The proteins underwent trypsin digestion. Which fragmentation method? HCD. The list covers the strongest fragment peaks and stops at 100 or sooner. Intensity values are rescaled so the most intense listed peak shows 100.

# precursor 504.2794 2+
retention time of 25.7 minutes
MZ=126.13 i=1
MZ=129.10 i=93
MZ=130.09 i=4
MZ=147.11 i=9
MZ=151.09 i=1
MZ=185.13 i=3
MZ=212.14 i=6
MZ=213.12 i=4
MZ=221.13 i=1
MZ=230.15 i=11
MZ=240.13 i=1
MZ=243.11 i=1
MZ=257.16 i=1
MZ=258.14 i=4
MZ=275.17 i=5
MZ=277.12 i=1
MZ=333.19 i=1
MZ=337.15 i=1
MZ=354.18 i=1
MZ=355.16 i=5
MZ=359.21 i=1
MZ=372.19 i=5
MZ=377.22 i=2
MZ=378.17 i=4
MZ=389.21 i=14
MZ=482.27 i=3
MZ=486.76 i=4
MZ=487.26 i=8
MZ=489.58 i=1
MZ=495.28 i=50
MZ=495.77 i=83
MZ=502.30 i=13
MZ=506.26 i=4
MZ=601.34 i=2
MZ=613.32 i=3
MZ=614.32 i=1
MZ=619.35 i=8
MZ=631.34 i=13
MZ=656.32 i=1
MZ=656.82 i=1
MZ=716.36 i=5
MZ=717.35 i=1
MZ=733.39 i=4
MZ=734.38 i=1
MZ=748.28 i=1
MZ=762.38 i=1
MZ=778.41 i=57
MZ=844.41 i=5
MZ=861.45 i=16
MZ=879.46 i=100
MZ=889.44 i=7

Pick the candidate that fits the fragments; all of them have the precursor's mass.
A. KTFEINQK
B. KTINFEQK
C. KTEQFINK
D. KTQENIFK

A (KTFEINQK). How many b and y ions match? 13 for A, 7 for B, 6 for C and 6 for D.

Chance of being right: 99%
Identified fragments:
129.10 → y1-H2O
130.09 → y1-NH3
147.11 → y1
212.14 → b2-H2O
213.12 → b2-NH3
230.15 → b2
243.11 → int NQ
257.16 → y2-H2O
258.14 → y2-NH3
275.17 → y2
277.12 → int FE
359.21 → b3-H2O
372.19 → y3-NH3
377.22 → b3
378.17 → int TFE
389.21 → y3
495.28 → parent-H2O++
495.77 → parent-NH3++
502.30 → y4
506.26 → b4
601.34 → b5-H2O
614.32 → y5-NH3
619.35 → b5
631.34 → y5
716.36 → b6-NH3
733.39 → b6
778.41 → y6
844.41 → b7-NH3
861.45 → b7
879.46 → y7